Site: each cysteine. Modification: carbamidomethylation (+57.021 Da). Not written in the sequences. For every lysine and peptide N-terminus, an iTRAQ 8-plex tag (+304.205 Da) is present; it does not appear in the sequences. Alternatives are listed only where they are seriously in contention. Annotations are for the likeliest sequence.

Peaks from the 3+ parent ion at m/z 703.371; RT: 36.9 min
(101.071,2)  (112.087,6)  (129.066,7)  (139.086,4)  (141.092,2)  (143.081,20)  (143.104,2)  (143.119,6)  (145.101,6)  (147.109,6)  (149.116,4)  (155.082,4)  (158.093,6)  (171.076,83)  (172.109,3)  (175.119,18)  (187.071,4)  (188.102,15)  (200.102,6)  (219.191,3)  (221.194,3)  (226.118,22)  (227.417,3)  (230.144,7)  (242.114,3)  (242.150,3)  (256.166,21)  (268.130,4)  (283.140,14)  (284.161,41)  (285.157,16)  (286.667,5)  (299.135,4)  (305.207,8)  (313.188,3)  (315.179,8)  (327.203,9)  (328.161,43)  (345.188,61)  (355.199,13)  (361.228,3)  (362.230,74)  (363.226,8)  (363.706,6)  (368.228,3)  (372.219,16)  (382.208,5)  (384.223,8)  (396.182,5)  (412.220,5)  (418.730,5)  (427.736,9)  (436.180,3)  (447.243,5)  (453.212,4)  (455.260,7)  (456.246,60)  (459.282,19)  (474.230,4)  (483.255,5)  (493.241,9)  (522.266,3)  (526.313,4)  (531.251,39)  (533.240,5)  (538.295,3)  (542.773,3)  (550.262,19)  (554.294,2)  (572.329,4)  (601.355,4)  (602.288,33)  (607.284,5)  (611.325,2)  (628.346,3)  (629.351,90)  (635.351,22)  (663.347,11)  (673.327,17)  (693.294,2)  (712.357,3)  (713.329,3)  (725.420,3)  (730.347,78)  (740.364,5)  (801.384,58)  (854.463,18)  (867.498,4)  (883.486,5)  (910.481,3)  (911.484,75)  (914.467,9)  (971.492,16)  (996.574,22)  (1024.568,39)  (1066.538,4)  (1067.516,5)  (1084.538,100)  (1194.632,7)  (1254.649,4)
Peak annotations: 101.07 -> imm Q | 112.09 -> imm R-NH3 | 129.07 -> AG internal | 143.08 -> AA internal | 155.08 -> GP internal | 158.09 -> y1-NH3 | 171.08 -> P[+15.9949]G internal | 175.12 -> y1 | 187.07 -> GE internal | 200.10 -> AGA internal | 226.12 -> PQ internal | 242.15 -> GLA internal | 268.13 -> PP[+15.9949]G internal | 283.14 -> GPQ internal | 284.16 -> GLP[+15.9949] internal | 313.19 -> LAGA internal | 328.16 -> y3-NH3 | 345.19 -> y3 | 355.20 -> P[+15.9949]GLA internal | 362.23 -> b1 | 412.22 -> QGLP[+15.9949] internal | 453.21 -> P[+15.9949]GPQG internal | 459.28 -> b2 | 474.23 -> y4 | 483.26 -> P[+15.9949]GLAGA internal | 493.24 -> PP[+15.9949]GPQ internal | 531.25 -> y5 | 542.77 -> y12++ | 550.26 -> PP[+15.9949]GPQG internal | 572.33 -> b3 | 602.29 -> y6 | 629.35 -> b4 | 673.33 -> y7 | 713.33 -> y8-NH3 | 730.35 -> y8 | 801.38 -> y9 | 854.46 -> b6 | 911.48 -> b7 | 914.47 -> y10 | 971.49 -> y11 | 996.57 -> a8 | 1024.57 -> b8 | 1066.54 -> y12-H2O | 1067.52 -> y12-NH3 | 1084.54 -> y12 | 1194.63 -> b10 | 1254.65 -> y14
ID: GPP[+15.9949]GPQGLP[+15.9949]GLAGAAGEP[+15.9949]GR 75%
Neutral mass: 2107.091 Da

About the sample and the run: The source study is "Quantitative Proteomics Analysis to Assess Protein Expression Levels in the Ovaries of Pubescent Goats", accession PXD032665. This sample is of Capra hircus origin. Recorded for this sample: strain: Anhui white goat; material: ovary; itraq mix: prepubertal and pubertal ovaries. The peptides come from proteins digested with trypsin. MS instrument: Q Exactive HF.